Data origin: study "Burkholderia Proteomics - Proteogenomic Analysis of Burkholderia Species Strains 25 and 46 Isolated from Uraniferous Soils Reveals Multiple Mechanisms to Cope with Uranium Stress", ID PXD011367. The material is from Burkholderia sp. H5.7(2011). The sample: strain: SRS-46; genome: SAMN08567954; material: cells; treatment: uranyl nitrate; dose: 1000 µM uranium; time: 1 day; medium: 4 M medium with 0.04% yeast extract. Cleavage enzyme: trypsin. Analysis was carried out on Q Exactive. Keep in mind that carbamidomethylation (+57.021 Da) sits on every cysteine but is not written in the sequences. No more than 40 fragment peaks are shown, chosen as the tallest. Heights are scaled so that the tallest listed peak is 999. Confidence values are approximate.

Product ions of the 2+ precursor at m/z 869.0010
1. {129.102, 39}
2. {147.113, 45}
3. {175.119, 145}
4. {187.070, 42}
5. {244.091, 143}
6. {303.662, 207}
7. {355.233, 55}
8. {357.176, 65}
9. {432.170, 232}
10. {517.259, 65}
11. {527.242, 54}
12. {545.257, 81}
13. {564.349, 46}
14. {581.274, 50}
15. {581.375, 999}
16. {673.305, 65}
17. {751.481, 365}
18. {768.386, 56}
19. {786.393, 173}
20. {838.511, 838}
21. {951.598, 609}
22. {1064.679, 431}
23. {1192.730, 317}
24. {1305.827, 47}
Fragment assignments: 581.375 is y5, 838.511 is y8, 951.598 is y9, 1064.679 is y10, 751.481 is y7, 1192.730 is y11, 432.170 is b4, 786.393 is b7, 175.119 is y1, 244.091 is internal QD, 545.257 is b5, 673.305 is b6, 517.259 is a5, 357.176 is internal QDL, 768.386 is b7-H2O, 355.233 is internal LQL, 527.242 is b5-H2O, 1305.827 is y12, 564.349 is y5-NH3
Best hit: STQDLQLISGLPPLVR (very strong)
Mods: none; Elemental formula: C77H133N21O24; Cleavages seen: 8 of 15; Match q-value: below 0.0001; Stretches of unproven order: S1-D4, G10-L11, P12-V15